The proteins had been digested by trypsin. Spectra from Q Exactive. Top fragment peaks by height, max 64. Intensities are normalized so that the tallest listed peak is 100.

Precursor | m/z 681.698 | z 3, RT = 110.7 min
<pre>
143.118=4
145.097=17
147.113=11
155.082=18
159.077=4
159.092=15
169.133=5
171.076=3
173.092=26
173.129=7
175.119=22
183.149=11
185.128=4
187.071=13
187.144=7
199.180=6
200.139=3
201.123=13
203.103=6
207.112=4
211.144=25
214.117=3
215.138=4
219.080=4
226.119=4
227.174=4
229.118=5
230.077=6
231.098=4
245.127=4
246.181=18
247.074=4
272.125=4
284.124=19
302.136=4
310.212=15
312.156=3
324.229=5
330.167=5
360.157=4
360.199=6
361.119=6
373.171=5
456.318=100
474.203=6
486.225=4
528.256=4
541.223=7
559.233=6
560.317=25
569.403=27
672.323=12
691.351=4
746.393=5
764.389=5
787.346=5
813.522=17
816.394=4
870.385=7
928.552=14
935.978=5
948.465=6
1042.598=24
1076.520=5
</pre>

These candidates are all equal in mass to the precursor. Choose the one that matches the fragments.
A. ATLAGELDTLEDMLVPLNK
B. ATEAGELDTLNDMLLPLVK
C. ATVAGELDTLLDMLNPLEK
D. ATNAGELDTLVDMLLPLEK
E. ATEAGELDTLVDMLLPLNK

It is B, ATEAGELDTLNDMLLPLVK.

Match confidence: very high, 99%
Assignments:
456.318 → y4
569.403 → y5
173.092 → b2
211.144 → int LP
1042.598 → y9
284.124 → b3-H2O
246.181 → y2
155.082 → b2-H2O
813.522 → y7
145.097 → a2
310.212 → int PLV
928.552 → y8
201.123 → int LD-CO
187.071 → int GE
672.323 → b7
147.113 → y1
183.149 → int LP-CO
870.385 → b9-H2O
187.144 → int TL-CO
541.223 → b6-H2O
361.119 → int NDM
559.233 → b6
199.180 → int LL-CO
230.077 → int ND
203.103 → int TE-CO
474.203 → int LNDM
787.346 → b8
330.167 → int LDT
373.171 → b4
324.229 → int LLP
229.118 → int LD
231.098 → int TE
159.077 → int GE-CO
215.138 → int TL
219.080 → int DM-CO
227.174 → int LL
302.136 → b3
247.074 → int DM
360.157 → int DML
312.156 → int LDT-H2O